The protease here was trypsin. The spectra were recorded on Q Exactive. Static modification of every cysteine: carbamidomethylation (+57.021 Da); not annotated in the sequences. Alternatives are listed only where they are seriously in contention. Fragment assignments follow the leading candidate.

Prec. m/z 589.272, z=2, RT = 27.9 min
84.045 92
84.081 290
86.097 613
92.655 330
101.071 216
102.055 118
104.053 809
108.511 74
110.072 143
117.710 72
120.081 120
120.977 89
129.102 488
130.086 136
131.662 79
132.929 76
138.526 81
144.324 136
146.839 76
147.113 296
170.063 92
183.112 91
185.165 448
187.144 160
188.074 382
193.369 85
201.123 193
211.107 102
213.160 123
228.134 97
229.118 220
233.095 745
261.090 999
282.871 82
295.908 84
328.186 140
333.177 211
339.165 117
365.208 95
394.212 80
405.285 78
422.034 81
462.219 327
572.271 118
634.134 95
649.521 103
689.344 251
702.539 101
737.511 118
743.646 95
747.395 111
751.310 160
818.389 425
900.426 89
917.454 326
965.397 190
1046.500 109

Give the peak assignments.
y1: 147.113
y3: 333.177
y4: 462.219
y6: 689.344
y7: 818.389
y8: 917.454
y9: 1046.500
b2: 261.090
y1-18: 129.102
y1-17: 130.086
y5-18: 572.271
y8-17: 900.426
a2: 233.095
internal-EV-28: 201.123
internal-EV-18: 211.107
internal-VQ: 228.134
internal-EV: 229.118
internal-VEV: 328.186
immonium E-18: 84.045
immonium K-17: 84.081
immonium Q: 101.071
immonium E: 102.055
immonium M: 104.053

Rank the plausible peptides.
MEVEVQEGEK
Match confidence: confident, 99%
Other contenders: -

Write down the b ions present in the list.
b2.

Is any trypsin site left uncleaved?
No missed cleavages.